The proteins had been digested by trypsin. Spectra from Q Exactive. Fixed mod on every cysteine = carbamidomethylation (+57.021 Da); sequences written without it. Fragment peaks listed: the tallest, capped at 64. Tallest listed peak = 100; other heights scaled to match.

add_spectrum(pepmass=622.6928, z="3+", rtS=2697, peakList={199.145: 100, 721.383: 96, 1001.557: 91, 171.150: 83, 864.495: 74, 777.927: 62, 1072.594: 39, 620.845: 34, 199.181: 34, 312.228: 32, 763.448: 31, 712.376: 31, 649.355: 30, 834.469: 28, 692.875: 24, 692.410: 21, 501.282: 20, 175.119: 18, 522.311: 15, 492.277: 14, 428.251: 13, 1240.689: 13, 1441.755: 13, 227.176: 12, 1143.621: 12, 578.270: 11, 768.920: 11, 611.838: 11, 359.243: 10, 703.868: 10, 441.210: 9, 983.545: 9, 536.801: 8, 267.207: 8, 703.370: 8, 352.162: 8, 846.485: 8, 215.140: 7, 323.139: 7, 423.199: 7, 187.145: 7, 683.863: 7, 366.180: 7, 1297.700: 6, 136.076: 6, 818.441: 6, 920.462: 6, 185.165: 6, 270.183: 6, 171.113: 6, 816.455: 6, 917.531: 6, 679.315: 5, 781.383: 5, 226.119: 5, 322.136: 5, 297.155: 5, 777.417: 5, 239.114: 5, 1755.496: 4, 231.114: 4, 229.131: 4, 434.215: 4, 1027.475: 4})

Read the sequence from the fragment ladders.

Precursor at m/z 622.6928 and 3+, hence neutral mass 1865.057 Da.

y ions: C-terminus first, starting mass water plus a proton (19.018):
y1 175.119: +156.101 = R
y3 359.243: +184.124 = maybe A + L/I; order not shown
y4 522.311: +163.068 = Y
y6 692.410: +170.099 = maybe A + V, or G + L/I; order not shown
y7 763.448: +71.038 = A
y8 864.495: +101.047 = T
y9 1001.557: +137.062 = H
y10 1072.594: +71.037 = A
y11 1143.621: +71.027 = A
y12 1240.689: +97.068 = P
y13 1297.700: +57.011 = G
y15 1441.755: +144.055 = maybe G + S; order not shown
Last y ion to MH+: 424.31 = a gap, not read here

Series: b; read from: N-terminus; start: a proton (1.007):
b2 199.145: +198.138 = a mass that would fit V + V
b3 312.228: +113.083 = L/I

Between the cleavages of b 312.228 and y 1441.755, by the precursor mass: 113.09 = L/I

So far the sequence reads <198.138>LL<144.055>GPAAHTA<170.099>Y<184.124>R, with masses in place of the unread parts. Leu and Ile weigh the same, so both are written L.

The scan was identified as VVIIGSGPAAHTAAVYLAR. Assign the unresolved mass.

198.138: VV, 198.137 by calculation
144.055: GS, 144.053 by calculation
170.099: AV, 170.106 by calculation
184.124: LA, 184.121 by calculation
Total: 1865.052 Da calculated, 1865.057 Da from the precursor.

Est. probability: 0.99
Matched peaks: 199.145 -> b2, 721.383 -> y15(2+), 1001.557 -> y9, 171.150 -> a2, 864.495 -> y8, 777.927 -> y16(2+), 1072.594 -> y10, 620.845 -> y12(2+), 199.181 -> int II-CO, 312.228 -> b3, 763.448 -> y7, 712.376 -> y15-H2O(2+), 649.355 -> y13(2+), 834.469 -> y17(2+), 692.875 -> y14(2+), 692.410 -> y6, 501.282 -> y9(2+), 175.119 -> y1, 522.311 -> y4, 492.277 -> y9-H2O(2+), 1240.689 -> y12, 1441.755 -> y15, 227.176 -> int II, 1143.621 -> y11, 768.920 -> y16-H2O(2+), 611.838 -> y12-H2O(2+), 359.243 -> y3, 983.545 -> y9-H2O, 536.801 -> y10(2+), 846.485 -> b18(2+), 683.863 -> y14-H2O(2+), 1297.700 -> y13, 136.076 -> Imm-Y, 171.113 -> int IG, 226.119 -> int GPA, 297.155 -> int GPAA, 239.114 -> int HT, 229.131 -> y2-NH3